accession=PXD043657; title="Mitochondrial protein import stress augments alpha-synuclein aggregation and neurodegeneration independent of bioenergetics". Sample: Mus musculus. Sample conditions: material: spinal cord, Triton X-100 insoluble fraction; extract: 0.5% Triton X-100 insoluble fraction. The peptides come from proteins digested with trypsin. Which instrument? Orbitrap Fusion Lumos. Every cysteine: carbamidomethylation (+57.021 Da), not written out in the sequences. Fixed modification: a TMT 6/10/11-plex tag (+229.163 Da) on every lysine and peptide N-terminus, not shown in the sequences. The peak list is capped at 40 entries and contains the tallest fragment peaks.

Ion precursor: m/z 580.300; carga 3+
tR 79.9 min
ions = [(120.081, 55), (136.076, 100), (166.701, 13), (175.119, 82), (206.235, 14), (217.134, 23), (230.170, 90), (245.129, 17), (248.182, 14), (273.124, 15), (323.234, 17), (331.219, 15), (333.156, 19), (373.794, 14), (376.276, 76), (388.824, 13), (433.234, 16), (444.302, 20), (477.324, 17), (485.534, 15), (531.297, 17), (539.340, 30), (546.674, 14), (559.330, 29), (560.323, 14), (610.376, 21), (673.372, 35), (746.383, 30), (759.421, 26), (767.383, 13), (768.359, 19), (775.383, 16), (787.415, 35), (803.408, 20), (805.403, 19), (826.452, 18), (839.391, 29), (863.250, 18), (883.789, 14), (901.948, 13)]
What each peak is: 175.119 y1, 768.359 y6, 839.391 y7, 331.219 b1, 444.302 b2, 559.330 b3, 673.372 b4, 787.415 b5, 759.421 a5, 136.076 imm(Y), 230.170 whole tag
Call: TLDNNLATEAYER, probability 99%
Mods: only the fixed ones
Bond coverage: 8 of 12
Protein: Serine/threonine-protein kinase MRCK alpha (Cdc42bpa, Q3UU96)
Species: Mus musculus